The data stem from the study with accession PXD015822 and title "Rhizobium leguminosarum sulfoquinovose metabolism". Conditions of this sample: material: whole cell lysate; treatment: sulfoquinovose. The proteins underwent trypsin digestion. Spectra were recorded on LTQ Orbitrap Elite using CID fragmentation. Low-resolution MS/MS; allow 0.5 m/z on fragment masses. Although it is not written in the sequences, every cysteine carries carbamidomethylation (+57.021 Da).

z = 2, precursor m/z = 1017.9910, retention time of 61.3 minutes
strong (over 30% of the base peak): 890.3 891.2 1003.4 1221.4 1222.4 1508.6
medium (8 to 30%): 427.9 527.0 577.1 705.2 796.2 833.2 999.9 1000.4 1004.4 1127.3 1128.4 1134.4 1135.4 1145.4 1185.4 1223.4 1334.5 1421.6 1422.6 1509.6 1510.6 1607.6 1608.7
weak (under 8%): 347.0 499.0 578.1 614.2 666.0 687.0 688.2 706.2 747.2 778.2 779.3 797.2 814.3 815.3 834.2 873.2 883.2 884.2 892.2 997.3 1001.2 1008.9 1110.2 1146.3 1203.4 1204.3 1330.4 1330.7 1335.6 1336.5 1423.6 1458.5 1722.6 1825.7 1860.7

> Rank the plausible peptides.
PNTDVSSLSMLGQQTETAR
Estimated confidence: firm, 99%

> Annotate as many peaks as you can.
* 347.0 = y(3)
* 427.9 = b(4)
* 499.0 = a(5)
* 527.0 = b(5)
* 577.1 = y(5)
* 578.1 = y(5) M+1
* 614.2 = b(6)
* 688.2 = y(6)-NH3
* 705.2 = y(6)
* 706.2 = y(6) M+1
* 796.2 = b(8)-H2O
* 814.3 = b(8)
* 833.2 = y(7)
* 834.2 = y(7) M+1
* 883.2 = b(9)-H2O
* 884.2 = b(9)-NH3
* 890.3 = y(8)
* 891.2 = y(8) M+1
* 1003.4 = y(9)
* 1004.4 = y(9) M+1
* 1008.9 = p-H2O^2
* 1127.3 = b(11)-H2O
* 1128.4 = b(11)-NH3
* 1134.4 = y(10)
* 1135.4 = y(10) M+1
* 1145.4 = b(11)
* 1146.3 = b(11) M+1
* 1185.4 = b(12)-NH3
* 1203.4 = y(11)-H2O
* 1221.4 = y(11)
* 1222.4 = y(11) M+1
* 1330.4 = b(13)
* 1334.5 = y(12)
* 1335.6 = y(12) M+1
* 1421.6 = y(13)
* 1422.6 = y(13) M+1
* 1458.5 = b(14)
* 1508.6 = y(14)
* 1509.6 = y(14) M+1
* 1607.6 = y(15)
* 1722.6 = y(16)
* 1860.7 = b(18)

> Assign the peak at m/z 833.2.
m/z 833.2 = y(7); the last 7 residues (QQTETAR), charge 1+.

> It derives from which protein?
NADPH-dependent 7-cyano-7-deazaguanine reductase (queF, A0A7Y2R6G6, Rhizobium laguerreae), residues 2 to 20.

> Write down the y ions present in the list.
y3, y5, y6, y7, y8, y9, y10, y11, y12, y13, y14, y15 and y16.

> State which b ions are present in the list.
b4, b5, b6, b8, b11, b13, b14 and b18.